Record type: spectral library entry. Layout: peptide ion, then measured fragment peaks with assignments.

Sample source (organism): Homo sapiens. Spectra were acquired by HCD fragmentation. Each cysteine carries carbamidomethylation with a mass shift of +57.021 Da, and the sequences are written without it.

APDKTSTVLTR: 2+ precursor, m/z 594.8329
- m/z=777.446, I=100 <y7>
- m/z=676.400, I=65 <y6>
- m/z=1020.570, I=35 <y9>
- m/z=830.478, I=35
- m/z=559.315, I=32 <y10 2+>
- m/z=129.103, I=32
- m/z=905.542, I=23 <y8>
- m/z=341.182, I=22 <internal-PDK>
- m/z=355.070, I=21
- m/z=201.124, I=20 <internal-TV>
- m/z=141.102, I=20 <a2>
- m/z=226.119, I=19
- m/z=213.087, I=19 <internal-PD>
- m/z=357.071, I=18
- m/z=285.009, I=17
- m/z=453.276, I=17 <y8 2+>
- m/z=636.354, I=17
- m/z=175.119, I=15 <y1>
- m/z=266.114, I=14 <b3-H2O>
- m/z=284.124, I=14 <b3>
- m/z=589.367, I=13 <y5>
- m/z=244.129, I=13 <internal-DK>
- m/z=585.827, I=13 <p-H2O 2+>
- m/z=169.097, I=13 <b2>
- m/z=412.218, I=13 <b4>
- m/z=359.156, I=11
- m/z=759.441, I=10 <y7-H2O>
- m/z=488.319, I=10 <y4>
- m/z=229.119, I=9
- m/z=389.251, I=9 <y3>
- m/z=760.434, I=9
- m/z=945.495, I=5
- m/z=372.224, I=5 <y3-NH3>
- m/z=406.207, I=4
- m/z=550.313, I=4 <y10-H2O 2+>
- m/z=733.422, I=4
- m/z=485.198, I=4
- m/z=1060.536, I=4
- m/z=541.310, I=4
- m/z=299.061, I=4
Posterior probability: 0.99

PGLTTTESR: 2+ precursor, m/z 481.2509
- m/z=155.082, I=100 <b2>
- m/z=694.337, I=94 <y6>
- m/z=864.443, I=66 <y8>
- m/z=593.289, I=61 <y5>
- m/z=262.151, I=52 <y2>
- m/z=268.166, I=50 <b3>
- m/z=807.419, I=37 <y7>
- m/z=463.807, I=32
- m/z=492.241, I=22 <y4>
- m/z=351.203, I=21 <b4-H2O>
- m/z=274.188, I=14
- m/z=127.087, I=12 <a2>
- m/z=240.171, I=11 <a3>
- m/z=369.214, I=11 <b4>
- m/z=175.119, I=9 <y1>
- m/z=686.390, I=9
- m/z=407.818, I=6
- m/z=472.249, I=6 <p-H2O 2+>
- m/z=445.797, I=6
- m/z=391.194, I=6 <y3>
- m/z=685.387, I=5
- m/z=846.440, I=5
- m/z=341.219, I=5 <a4>
- m/z=682.350, I=4
- m/z=434.239, I=3
- m/z=700.353, I=3 <b7>
- m/z=129.102, I=3
- m/z=658.319, I=2
- m/z=425.826, I=2
- m/z=281.114, I=2
- m/z=470.259, I=2 <b5>
- m/z=110.071, I=2
- m/z=389.808, I=2
- m/z=262.178, I=2
- m/z=143.118, I=2
- m/z=147.113, I=2
- m/z=452.249, I=2 <b5-H2O>
- m/z=120.081, I=2
- m/z=349.153, I=2
- m/z=575.281, I=2 <y5-H2O>
Posterior probability: 0.99

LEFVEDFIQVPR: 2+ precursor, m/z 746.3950
- m/z=120.081, I=100 <F immonium>
- m/z=243.134, I=91 <b2>
- m/z=187.107, I=56
- m/z=215.139, I=54 <a2>
- m/z=1003.520, I=39 <y8>
- m/z=215.102, I=38
- m/z=874.482, I=32 <y7>
- m/z=219.149, I=32 <internal-FV-CO>
- m/z=272.172, I=30 <y2>
- m/z=759.454, I=30 <y6>
- m/z=1102.584, I=26 <y9>
- m/z=175.119, I=25 <y1>
- m/z=390.204, I=20 <b3>
- m/z=129.102, I=18
- m/z=102.055, I=18 <E immonium>
- m/z=136.076, I=18
- m/z=1249.649, I=17 <y10>
- m/z=760.445, I=16
- m/z=813.467, I=16
- m/z=371.239, I=16 <y3>
- m/z=612.380, I=15 <y5>
- m/z=636.319, I=14
- m/z=499.296, I=14 <y4>
- m/z=133.086, I=13
- m/z=113.060, I=13
- m/z=242.150, I=13 <internal-IQ>
- m/z=1041.557, I=12
- m/z=197.128, I=12 <internal-VP>
- m/z=452.178, I=12
- m/z=255.145, I=11 <y2-NH3>
- m/z=147.113, I=11
- m/z=201.123, I=11
- m/z=130.086, I=11
- m/z=110.072, I=11
- m/z=742.433, I=11 <y6-NH3>
- m/z=1165.573, I=10
- m/z=183.149, I=10
- m/z=247.144, I=7 <internal-FV>
- m/z=199.181, I=6
- m/z=359.156, I=6
Posterior probability: 0.99